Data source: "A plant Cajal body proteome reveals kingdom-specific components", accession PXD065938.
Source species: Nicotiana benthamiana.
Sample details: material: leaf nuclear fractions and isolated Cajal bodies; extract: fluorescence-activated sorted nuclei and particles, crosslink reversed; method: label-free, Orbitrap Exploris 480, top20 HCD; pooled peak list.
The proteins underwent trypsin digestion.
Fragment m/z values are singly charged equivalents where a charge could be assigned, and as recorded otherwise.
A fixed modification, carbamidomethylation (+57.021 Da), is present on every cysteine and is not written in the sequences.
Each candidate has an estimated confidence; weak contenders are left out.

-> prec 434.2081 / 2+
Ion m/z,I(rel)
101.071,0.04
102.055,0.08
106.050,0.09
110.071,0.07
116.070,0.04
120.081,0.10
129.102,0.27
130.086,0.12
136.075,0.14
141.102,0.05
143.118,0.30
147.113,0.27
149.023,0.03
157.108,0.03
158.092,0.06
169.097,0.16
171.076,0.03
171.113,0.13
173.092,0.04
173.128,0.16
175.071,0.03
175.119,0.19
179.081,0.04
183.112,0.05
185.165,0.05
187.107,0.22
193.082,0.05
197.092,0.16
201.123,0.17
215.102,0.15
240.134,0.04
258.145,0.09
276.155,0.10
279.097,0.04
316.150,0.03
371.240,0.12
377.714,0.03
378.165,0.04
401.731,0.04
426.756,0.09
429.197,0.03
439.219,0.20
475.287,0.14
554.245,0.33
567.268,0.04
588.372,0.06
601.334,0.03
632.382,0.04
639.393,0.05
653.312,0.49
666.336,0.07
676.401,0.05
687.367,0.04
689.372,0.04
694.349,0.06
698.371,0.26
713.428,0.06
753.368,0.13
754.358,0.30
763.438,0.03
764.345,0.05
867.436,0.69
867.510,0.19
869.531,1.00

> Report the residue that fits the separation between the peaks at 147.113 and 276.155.
The distance between the peaks is 129.042, which fits the residue mass of glutamate (E), 129.043.

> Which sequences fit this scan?
(ac)-ATVDYEK
How sure: highly likely, 85%

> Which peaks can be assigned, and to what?
102.06 → immonium E
129.10 → y1-H2O
130.09 → y1-NH3
136.08 → immonium Y
147.11 → y1
187.11 → a2
197.09 → b2-H2O
215.10 → b2
258.15 → y2-H2O
276.16 → y2
316.15 → int(TVD)
378.17 → int(VDY)
429.20 → b4
439.22 → y3
554.25 → y4
653.31 → y5
754.36 → y6

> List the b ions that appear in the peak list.
b2 and b4.

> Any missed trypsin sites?
None present.

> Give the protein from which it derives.
S-adenosylmethionine synthase 1 (SAMS1, Q9M7K8, Nicotiana tabacum), residues 61 to 67 (shared; other genes: 4).